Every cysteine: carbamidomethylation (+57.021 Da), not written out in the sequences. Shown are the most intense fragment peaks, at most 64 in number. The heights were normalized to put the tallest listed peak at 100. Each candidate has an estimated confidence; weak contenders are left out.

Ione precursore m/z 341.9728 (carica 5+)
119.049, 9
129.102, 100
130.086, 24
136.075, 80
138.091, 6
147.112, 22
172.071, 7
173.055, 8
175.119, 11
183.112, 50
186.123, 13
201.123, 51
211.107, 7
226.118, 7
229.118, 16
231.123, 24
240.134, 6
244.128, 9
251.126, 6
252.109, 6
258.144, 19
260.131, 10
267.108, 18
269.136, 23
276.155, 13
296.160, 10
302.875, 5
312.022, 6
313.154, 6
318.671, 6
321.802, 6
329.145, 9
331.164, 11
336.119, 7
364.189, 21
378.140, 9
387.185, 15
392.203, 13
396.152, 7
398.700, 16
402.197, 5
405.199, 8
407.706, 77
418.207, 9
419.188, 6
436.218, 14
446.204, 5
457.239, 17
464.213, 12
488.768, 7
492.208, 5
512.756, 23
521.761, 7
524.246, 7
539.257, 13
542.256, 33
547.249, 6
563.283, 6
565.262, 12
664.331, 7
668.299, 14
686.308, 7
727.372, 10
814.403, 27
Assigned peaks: y_1-H2O 129.102; y_1-NH3 130.086; immonium Y 136.075; y_1 147.112; internal-DG 173.055; internal-GK 186.123; internal-VE-CO 201.123; internal-VE-H2O 211.107; internal-VE 229.118; internal-KD 244.128; y_2-H2O 258.144; internal-HE 267.108; y_2 276.155; internal-DGY 336.119; y_6^2+ 364.189; internal-HEE-H2O 378.140; y_3-H2O 387.185; internal-HEE 396.152; y_7-H2O^2+ 398.700; b_4 402.197; y_3 405.199; y_7^2+ 407.706; y_8^2+ 457.239; internal-KDGY 464.213; y_9-H2O^2+ 512.756; y_9^2+ 521.761; y_4-H2O 524.246; y_4 542.256; b_5-H2O 547.249; b_5 565.262; b_6 664.331; y_6 727.372; y_7 814.403
Candidate sequences:
1. TKDGYVEVSGKHEEK, 0.99
Mods: none
Monoisotopic mass: 1704.8319 Da
Intensity explained: 69%
Bond coverage: 10 of 14
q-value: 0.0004
From protein: Heat shock protein beta-8 (Hspb8, Q9JK92)
Position in protein: 114-128
Precursor neutral mass: 1704.828 Da
Order not shown by the fragments: T1-G4, G10-K11

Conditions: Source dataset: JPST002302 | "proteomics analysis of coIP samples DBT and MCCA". This sample is of Mus musculus origin. Heart lysates in RIPA buffer immunoprecipitated with anti-DBT, anti-MCCA or IgG on protein G beads; tryptic peptides analysed label-free by nanoLC C18 on Q Exactive HF, positive ESI, data-dependent acquisition. The protein sample was treated with trypsin for digestion. Frag. method: HCD.